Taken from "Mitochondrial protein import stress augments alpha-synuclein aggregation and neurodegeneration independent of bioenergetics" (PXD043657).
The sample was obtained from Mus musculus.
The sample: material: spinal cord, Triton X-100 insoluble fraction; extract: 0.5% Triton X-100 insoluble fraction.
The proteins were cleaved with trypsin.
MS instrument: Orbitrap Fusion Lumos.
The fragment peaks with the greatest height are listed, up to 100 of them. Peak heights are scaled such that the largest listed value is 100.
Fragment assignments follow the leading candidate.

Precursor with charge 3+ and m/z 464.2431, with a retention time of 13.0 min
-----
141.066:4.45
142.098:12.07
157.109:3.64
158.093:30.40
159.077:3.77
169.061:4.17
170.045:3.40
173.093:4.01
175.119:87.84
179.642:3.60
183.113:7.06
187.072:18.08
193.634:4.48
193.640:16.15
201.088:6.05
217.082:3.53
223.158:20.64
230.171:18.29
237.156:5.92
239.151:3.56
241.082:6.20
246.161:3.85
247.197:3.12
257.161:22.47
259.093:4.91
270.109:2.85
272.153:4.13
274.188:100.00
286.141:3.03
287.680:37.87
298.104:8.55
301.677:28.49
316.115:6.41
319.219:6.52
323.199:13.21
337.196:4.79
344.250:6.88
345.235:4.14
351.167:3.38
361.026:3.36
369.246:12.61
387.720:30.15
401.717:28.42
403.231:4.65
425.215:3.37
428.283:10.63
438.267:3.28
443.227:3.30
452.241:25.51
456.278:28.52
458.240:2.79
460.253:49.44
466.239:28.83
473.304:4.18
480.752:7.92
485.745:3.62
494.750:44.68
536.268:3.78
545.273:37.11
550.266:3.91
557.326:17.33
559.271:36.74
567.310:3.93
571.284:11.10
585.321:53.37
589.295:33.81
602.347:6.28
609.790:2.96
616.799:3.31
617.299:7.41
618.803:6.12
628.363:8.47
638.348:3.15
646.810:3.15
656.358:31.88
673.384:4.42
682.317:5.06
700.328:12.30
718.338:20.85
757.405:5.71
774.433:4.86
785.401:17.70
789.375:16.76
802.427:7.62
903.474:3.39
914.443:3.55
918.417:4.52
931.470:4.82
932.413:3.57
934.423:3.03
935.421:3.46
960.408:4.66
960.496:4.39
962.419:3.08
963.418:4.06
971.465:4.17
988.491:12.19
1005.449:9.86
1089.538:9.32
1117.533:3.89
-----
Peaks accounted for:
y1 175.119
y2 274.188
y3 403.231
y4 460.253
y5 589.295
y6 718.338
y7 789.375
y8 918.417
y9 1005.449
b1²⁺ 193.640
b2 473.304
b2²⁺ 237.156
b3 602.347
b3²⁺ 301.677
b4 673.384
b4²⁺ 337.196
b5 802.427
b5²⁺ 401.717
b6 931.470
b6²⁺ 466.239
b7 988.491
b7²⁺ 494.750
b8 1117.533
b8²⁺ 559.271
y1-H2O 157.109
y1-NH3 158.093
y2-NH3 257.161
y4-NH3 443.227
y5-H2O 571.284
y6-H2O 700.328
b2-NH3 456.278
b3-NH3 585.321
b4-NH3 656.358
b5-NH3 785.401
b6-NH3 914.443
b7-NH3 971.465
b7-H2O²⁺ 485.745
b8-H2O²⁺ 550.266
a5 774.433
a6 903.474
a7 960.496
a8 1089.538
precursor-H2O³⁺ 458.240
internal-EG-CO 159.077
internal-EG-H2O 169.061
internal-EA-CO 173.093
internal-EG 187.072
internal-EA 201.088
internal-SE 217.082
internal-EE-H2O 241.082
internal-EE 259.093
internal-GEV 286.141
internal-EEG-H2O 298.104
internal-EEG 316.115
intact tag 230.171
Leading candidate: (tmt)-RSEAEEGEVR, probability 99%
Elemental formula: C53[13C]4H96N17[15N]O22
Calculated mass: 1389.7051 Da
Precursor mass error: +1.7 ppm
Matched intensity: 71%
Bonds covered: 9 of 9
Protein: Band 4.1-like protein 1 (Epb41l1, Q9Z2H5)
Residues: 465-474
Organism: Mus musculus
Measured neutral mass: 1389.707 Da